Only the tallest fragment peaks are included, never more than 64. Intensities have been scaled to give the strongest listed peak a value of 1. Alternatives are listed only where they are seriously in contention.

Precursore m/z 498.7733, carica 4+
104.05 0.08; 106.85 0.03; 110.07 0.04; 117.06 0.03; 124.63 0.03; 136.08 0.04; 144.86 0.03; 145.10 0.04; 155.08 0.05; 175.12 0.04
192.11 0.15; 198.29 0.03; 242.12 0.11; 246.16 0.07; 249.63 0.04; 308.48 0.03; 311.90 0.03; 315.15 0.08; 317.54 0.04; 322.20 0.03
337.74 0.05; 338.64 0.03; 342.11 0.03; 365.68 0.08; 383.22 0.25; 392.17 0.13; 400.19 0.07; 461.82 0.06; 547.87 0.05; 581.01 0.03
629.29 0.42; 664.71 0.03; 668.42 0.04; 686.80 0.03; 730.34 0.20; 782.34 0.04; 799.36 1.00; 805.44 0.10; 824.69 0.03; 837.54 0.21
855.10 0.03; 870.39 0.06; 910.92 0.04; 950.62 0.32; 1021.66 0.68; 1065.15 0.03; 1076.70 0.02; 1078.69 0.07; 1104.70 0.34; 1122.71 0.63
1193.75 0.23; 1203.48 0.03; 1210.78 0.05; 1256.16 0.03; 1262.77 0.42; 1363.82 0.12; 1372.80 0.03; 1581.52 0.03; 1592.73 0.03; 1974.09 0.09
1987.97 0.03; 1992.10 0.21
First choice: [TMT6plex]-SK[TMT6plex]YLATAS[Dehydrated]TMDHAR (high, 90%)
Theoretical neutral mass: 1991.0664 Da; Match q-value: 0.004; Protein match: Myelin basic protein (Mbp, P04370); Protein's organism: Mus musculus; Neutral mass: 1991.064 Da; Stretches of unproven order: S1-K2
Peaks accounted for: 799.36: y7, 1021.66: b5, 1122.71: b6, 1262.77: b8, 629.29: y5, 1104.70: b6-H2O, 950.62: b4, 383.22: y3, 1193.75: b7, 837.54: b3, 1992.10: p, 730.34: y6, 192.11: y3^2, 1363.82: b9, 242.12: internal-TAS[Dehydrated], 805.44: b11^2, 104.05: imm(M), 365.68: y6^2, 315.15: y5^2, 246.16: y2, 400.19: y7^2, 337.74: b2^2, 249.63: y4^2, 782.34: y7-NH3, 175.12: y1, 110.07: imm(H), 136.08: imm(Y)

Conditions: This sample is of Mus musculus origin. Sample conditions: material: brain myelin; mixed conditions: wild type and FA2H knockout at 6, 13 and 17 months. Proteolytic enzyme: trypsin. Note that the instrument was LTQ Orbitrap Velos. Where isotope peaks gave a fragment's charge, it was converted to its singly charged m/z.